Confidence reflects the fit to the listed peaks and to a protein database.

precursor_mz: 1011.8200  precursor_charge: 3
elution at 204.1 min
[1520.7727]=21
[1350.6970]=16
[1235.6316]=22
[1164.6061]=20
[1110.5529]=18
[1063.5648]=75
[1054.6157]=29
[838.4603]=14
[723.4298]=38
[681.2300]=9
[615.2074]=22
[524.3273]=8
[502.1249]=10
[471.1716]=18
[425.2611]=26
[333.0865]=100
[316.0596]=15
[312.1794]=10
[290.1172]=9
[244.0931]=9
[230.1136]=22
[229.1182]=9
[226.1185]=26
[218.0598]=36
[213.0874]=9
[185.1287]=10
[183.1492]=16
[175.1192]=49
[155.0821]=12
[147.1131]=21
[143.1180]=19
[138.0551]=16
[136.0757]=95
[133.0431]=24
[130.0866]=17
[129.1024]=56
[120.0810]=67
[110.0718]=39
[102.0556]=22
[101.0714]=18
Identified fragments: 175.1192 y1 +R; 312.1794 y2 +H; 425.2611 y3 +L; 524.3273 y4 +V; 723.4298 y6 +QA; 838.4603 y7 +D; 1063.5648 y9 +PQ; 1164.6061 y10 +T; 1235.6316 y11 +A; 1350.6970 y12 +D; 1520.7727 y14 +GL; 218.0598 b2 +C(cam)G; 333.0865 b3 +D; 681.2300 b7; 133.0431 a1; 185.1287 internal AL; 226.1185 internal PQ; 229.1182 internal LD; 230.1136 internal TQ; 244.0931 internal QD; 101.0714 Q immonium; 110.0718 H immonium; 136.0757 Y immonium
Matches: {"C(cam)GDYGGALAAYTQALGLDATPQDQAVLHR as its M+1 isotope": "toss-up, 55%", "C(cam)GDYGGALAAYTQ(deam)ALGLDATPQDQAVLHR": "long shot, 35%"}
A deamidated peptide is hard to tell from a heavier isotope of the unmodified one.
Source protein: Protein unc-45 homolog A (UNC45A, Q9H3U1)
Protein positions: 34-62
Observed mass: 3032.438 Da (M+1 peak)

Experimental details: Species of origin: Homo sapiens. Conditions of this sample: strain: HUVEC (primary human umbilical vein endothelial cells); material: endothelial cells; treatment: interleukin 1-beta; extract: cytoplasmic fraction; method: Q Exactive, data-dependent acquisition, label-free. The digestion used trypsin. The spectra were recorded with HCD fragmentation.